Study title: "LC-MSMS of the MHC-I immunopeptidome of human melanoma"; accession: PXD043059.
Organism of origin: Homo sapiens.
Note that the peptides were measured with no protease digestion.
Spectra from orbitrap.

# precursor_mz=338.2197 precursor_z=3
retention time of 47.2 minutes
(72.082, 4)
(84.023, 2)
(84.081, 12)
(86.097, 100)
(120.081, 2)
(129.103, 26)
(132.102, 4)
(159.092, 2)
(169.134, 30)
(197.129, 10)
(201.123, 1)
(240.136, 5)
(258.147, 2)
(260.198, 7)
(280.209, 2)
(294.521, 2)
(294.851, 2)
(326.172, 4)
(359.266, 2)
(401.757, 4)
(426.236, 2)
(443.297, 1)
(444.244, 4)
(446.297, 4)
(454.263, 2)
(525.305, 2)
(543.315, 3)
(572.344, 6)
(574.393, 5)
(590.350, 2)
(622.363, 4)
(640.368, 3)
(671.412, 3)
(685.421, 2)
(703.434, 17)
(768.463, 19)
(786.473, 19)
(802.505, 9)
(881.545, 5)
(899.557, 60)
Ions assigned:
y1 +L	132.102
y2 +K	260.198
y3 +V	359.266
y4 +S	446.297
y5 +K	574.393
y6 +E	703.434
y7 +V	802.505
y7^2	401.757
y8 +P	899.557
b8	881.545
y6-H2O	685.421
PV-CO internal	169.134
PV internal	197.129
EK-H2O internal	240.136
EK internal	258.147
PVE internal	326.172
KSVK internal	443.297
VEKS internal	444.244
PVEK internal	454.263
PVEKSV internal	640.368
Imm-V	72.082
Imm-K-NH3	84.081
Imm-L/I	86.097
Top candidate: IPVEKSVKL
ID confidence: high
Modifications: none; Theoretical neutral mass: 1011.6328 Da; Error: +4.4 ppm; Source protein: WD repeat and HMG-box DNA-binding protein 1 (WDHD1, O75717); Residues: 204-212; Neutral mass: 1011.637 Da